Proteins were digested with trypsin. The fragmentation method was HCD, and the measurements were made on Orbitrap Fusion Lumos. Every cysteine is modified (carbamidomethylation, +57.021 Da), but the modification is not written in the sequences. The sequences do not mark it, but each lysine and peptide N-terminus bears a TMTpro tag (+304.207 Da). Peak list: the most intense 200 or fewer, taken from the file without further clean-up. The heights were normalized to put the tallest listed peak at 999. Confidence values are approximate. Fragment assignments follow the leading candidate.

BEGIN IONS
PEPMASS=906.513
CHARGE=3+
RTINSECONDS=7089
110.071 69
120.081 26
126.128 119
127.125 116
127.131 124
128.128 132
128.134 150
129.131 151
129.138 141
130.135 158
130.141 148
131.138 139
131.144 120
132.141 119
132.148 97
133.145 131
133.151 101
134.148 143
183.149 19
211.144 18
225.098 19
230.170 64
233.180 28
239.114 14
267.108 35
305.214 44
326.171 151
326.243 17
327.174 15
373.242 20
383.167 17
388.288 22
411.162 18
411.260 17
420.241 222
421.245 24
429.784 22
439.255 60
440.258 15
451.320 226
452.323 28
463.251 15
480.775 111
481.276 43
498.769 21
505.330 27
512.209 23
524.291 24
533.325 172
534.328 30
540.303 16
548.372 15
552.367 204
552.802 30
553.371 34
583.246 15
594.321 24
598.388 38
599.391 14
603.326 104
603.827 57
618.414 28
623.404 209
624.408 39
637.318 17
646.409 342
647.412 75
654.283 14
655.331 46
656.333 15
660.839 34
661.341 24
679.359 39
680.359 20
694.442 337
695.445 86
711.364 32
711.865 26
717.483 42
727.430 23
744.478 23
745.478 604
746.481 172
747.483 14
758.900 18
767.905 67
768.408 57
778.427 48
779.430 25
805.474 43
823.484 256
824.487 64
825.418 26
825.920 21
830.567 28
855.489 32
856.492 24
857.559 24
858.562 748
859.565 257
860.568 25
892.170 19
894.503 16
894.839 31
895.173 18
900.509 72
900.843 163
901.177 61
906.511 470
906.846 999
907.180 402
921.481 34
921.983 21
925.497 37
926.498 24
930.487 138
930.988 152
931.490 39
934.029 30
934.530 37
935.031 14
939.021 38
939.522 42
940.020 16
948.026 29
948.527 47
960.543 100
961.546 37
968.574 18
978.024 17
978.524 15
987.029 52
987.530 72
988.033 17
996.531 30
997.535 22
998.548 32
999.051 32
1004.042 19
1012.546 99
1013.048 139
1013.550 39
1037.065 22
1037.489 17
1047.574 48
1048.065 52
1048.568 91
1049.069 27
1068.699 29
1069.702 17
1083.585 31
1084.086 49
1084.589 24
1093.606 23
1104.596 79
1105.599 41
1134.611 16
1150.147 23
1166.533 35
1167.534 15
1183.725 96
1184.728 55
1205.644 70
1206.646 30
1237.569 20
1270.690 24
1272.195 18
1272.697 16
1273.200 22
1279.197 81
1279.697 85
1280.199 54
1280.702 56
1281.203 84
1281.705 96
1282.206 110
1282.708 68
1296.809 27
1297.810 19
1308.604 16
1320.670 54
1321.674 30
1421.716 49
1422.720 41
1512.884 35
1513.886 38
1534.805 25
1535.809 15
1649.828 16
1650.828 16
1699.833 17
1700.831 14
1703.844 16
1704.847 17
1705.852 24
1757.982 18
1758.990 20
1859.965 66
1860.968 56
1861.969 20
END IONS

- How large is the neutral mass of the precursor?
  2716.517 Da, i.e. (m/z − 1.00728) × 3.

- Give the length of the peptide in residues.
  The peptide is 20 residues long.

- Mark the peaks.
  y1 451.320
y2 552.367
y3 623.404
y4 694.442
y5 823.484
y6 960.543
y6++ 480.775
y7 1047.574
y7++ 524.291
y8 1104.596
y8++ 552.802
y9 1205.644
y9++ 603.326
y10 1320.670
y10++ 660.839
y11 1421.716
y11++ 711.364
y12 1534.805
y12++ 767.905
y13 1649.828
y13++ 825.418
y15 1859.965
y15++ 930.487
y16++ 987.029
b1 420.241
b2 533.325
b3 646.409
b4 745.478
b5 858.562
b7 1068.699
b8 1183.725
b9 1296.809
b11 1512.884
b14 1757.982
b15++ 948.026
b16++ 1012.546
b18++ 1083.585
y5-H2O 805.474
y9-H2O++ 594.321
y12-H2O++ 758.900
y15-H2O++ 921.481
y16-H2O++ 978.024
b15-H2O++ 939.021
a2 505.330
a3 618.414
a4 717.483
a5 830.567
p-H2O+++ 900.509
p-NH3+++ 900.843
p+++ 906.511
int(LP-CO) 183.149
int(LP) 211.144
int(SH) 225.098
int(HE-CO) 239.114
int(HE) 267.108
int(PLD) 326.171
int(ILV) 326.243
int(TGSH) 383.167
int(GSHE) 411.162
int(LPLD) 439.255
int(PLDLT) 540.303
int(PLDLTD) 655.331
H immonium 110.071
whole tag 305.214
tag reporter 126.128
tag reporter 127.125
tag reporter 127.131
tag reporter 128.128
tag reporter 128.134
tag reporter 129.131
tag reporter 129.138
tag reporter 130.135
tag reporter 130.141
tag reporter 131.138
tag reporter 131.144
tag reporter 132.141
tag reporter 132.148
tag reporter 133.145
tag reporter 133.151
tag reporter 134.148
int(PLD) iso1 327.174
b1 iso1 421.245
int(LPLD) iso1 440.258
y1 iso1 452.323
y6++ iso1 481.276
b2 iso1 534.328
y2 iso1 553.371
y9++ iso1 603.827
y3 iso1 624.408
b3 iso1 647.412
int(PLDLTD) iso1 656.333
y10++ iso1 661.341
y4 iso1 695.445
y11++ iso1 711.865
b4 iso1 746.481
b4 iso2 747.483
y12++ iso1 768.408
y5 iso1 824.487
y13++ iso1 825.920
b5 iso1 859.565
b5 iso2 860.568
p-NH3+++ iso1 901.177
p+++ iso1 906.846
p+++ iso2 907.180
y15-H2O++ iso1 921.983
y15++ iso1 930.988
y15++ iso2 931.490
b15-H2O++ iso1 939.522
b15-H2O++ iso2 940.020
b15++ iso1 948.527
y6 iso1 961.546
y16-H2O++ iso1 978.524
y16++ iso1 987.530
y16++ iso2 988.033
b16++ iso1 1013.048
b16++ iso2 1013.550
b7 iso1 1069.702
b18++ iso1 1084.086
b18++ iso2 1084.589
y8 iso1 1105.599
b8 iso1 1184.728
y9 iso1 1206.646
b9 iso1 1297.810
y10 iso1 1321.674
y11 iso1 1422.720
b11 iso1 1513.886
y12 iso1 1535.809
y13 iso1 1650.828
b14 iso1 1758.990
y15 iso1 1860.968
y15 iso2 1861.969

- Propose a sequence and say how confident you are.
  DILVLPLDLTDTGSHEAATK
Reliability: 99%
Other possibilities: none in contention